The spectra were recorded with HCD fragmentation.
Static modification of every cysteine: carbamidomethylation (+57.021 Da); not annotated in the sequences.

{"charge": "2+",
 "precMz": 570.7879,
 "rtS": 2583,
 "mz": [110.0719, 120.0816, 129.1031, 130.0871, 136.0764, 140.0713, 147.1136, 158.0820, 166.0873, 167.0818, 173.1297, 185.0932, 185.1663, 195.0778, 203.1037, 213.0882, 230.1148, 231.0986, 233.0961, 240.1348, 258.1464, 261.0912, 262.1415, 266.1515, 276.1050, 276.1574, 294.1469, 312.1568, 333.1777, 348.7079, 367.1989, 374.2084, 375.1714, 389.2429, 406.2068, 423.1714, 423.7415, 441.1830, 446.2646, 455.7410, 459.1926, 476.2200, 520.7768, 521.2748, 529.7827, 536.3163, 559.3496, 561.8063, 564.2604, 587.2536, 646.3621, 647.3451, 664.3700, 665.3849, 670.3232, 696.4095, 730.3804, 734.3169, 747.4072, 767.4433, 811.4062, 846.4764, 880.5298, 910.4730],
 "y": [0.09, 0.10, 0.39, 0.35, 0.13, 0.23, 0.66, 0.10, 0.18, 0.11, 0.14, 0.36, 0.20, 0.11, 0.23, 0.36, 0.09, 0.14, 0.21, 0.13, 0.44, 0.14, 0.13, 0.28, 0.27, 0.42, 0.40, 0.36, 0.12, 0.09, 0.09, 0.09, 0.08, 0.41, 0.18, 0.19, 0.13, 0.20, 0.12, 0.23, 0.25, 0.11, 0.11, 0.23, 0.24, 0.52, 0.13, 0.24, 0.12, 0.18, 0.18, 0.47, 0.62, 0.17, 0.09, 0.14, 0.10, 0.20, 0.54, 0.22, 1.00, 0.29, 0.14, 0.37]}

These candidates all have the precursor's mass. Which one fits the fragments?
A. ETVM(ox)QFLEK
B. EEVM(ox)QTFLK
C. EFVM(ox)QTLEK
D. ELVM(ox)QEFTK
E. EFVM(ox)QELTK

A, ETVM(ox)QFLEK. Ion types: b and y; matched: 10 for A, 2 for B, 3 for C, 1 for D and 1 for E.

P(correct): 0.99
Annotation: y6 (811.4062), y1 (147.1136), y5 (664.3700), y6-CH4SO (747.4072), y4 (536.3163), y5-NH3 (647.3451), y2-H2O (258.1464), y2 (276.1574), y3 (389.2429), y1-H2O (129.1031), y7 (910.4730), b3-H2O (312.1568), b2-H2O (213.0882), y1-NH3 (130.0871), y7-CH4SO (846.4764), internal M(ox)Q (276.1050), b4-H2O (459.1926), a2 (203.1037), y7²⁺ (455.7410), b6-H2O (734.3169), internal M(ox)QF (423.1714), b5-H2O (587.2536), y5-H2O (646.3621), y6²⁺ (406.2068), b2 (231.0986), y7-CH4SO²⁺ (423.7415), internal TVM(ox)Q (476.2200), immonium F (120.0816), y6-CH4SO²⁺ (374.2084), internal VM(ox)Q (375.1714)